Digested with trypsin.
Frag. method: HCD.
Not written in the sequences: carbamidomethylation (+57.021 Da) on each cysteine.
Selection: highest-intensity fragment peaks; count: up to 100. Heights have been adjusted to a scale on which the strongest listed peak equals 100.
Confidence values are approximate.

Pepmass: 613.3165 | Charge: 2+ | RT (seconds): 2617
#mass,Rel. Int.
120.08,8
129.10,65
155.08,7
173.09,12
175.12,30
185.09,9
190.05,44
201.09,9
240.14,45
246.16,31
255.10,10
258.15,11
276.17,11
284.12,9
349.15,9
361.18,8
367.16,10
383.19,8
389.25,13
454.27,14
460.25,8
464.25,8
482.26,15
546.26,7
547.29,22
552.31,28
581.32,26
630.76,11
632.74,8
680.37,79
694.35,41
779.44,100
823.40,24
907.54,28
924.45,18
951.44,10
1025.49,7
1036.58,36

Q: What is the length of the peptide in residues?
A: Peptide length = 9 residues.

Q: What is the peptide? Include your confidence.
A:
1. (ac)-M(ox)EKVQYLTR (secure, 99%)

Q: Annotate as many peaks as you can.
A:
175.12 → y1
190.05 → b1
240.14 → internal EK-H2O
255.10 → b2-CH4SO
258.15 → internal EK
276.17 → y2
383.19 → b3-CH4SO
389.25 → y3
454.27 → y7²⁺
482.26 → b4-CH4SO
546.26 → b4
552.31 → y4
581.32 → p-CH4SO²⁺
680.37 → y5
779.44 → y6
907.54 → y7
1036.58 → y8

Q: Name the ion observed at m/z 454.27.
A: What appears at m/z 454.27 is y7²⁺, namely the last 7 residues (KVQYLTR), charge 2+.

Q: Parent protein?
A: Phospholamban (PLN, P26678), residues 1 to 9.

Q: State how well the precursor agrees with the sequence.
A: By calculation the m/z is 613.3159, which means an error of +1.0 ppm.